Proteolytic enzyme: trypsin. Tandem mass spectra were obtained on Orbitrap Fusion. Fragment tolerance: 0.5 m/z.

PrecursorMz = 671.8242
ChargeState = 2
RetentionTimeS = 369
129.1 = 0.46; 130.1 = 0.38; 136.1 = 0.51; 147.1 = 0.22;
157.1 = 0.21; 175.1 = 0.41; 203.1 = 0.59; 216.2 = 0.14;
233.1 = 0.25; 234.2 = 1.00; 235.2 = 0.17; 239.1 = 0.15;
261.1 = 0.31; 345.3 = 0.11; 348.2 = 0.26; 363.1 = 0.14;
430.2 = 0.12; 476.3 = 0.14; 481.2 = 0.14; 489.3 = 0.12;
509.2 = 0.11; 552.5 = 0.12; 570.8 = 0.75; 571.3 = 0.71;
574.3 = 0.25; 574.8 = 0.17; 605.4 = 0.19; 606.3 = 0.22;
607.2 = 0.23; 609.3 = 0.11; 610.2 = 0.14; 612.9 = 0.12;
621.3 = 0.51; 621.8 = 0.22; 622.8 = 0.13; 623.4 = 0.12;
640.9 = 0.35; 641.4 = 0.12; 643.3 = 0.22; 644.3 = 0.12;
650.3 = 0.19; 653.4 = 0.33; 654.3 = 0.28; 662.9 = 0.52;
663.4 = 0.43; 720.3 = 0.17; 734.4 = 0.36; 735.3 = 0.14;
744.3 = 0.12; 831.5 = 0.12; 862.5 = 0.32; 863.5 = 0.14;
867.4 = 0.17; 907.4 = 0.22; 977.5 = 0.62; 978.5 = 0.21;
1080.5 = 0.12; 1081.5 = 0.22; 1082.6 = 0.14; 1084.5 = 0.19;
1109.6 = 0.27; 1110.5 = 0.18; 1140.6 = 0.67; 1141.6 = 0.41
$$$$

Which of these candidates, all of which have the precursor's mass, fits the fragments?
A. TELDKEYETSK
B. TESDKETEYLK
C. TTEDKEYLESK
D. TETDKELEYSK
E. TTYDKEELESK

E; TTYDKEELESK.

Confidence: very high
Fragment annotation: [(147.1, "y1"), (234.2, "y2"), (363.1, "y3"), (476.3, "y4"), (605.4, "y5"), (734.4, "y6"), (862.5, "y7"), (977.5, "y8"), (489.3, "y8^2"), (1140.6, "y9"), (570.8, "y9^2"), (621.3, "y10^2"), (203.1, "b2"), (481.2, "b4"), (609.3, "b5"), (867.4, "b7"), (1109.6, "b9"), (129.1, "y1-18"), (216.2, "y2-18"), (348.2, "b3-18"), (720.3, "b6-18"), (175.1, "a2"), (662.9, "precursor-18^2"), (136.1, "immonium Y"), (735.3, "y6 iso1"), (863.5, "y7 iso1"), (978.5, "y8 iso1"), (1110.5, "b9 iso1"), (1141.6, "y9 iso1")]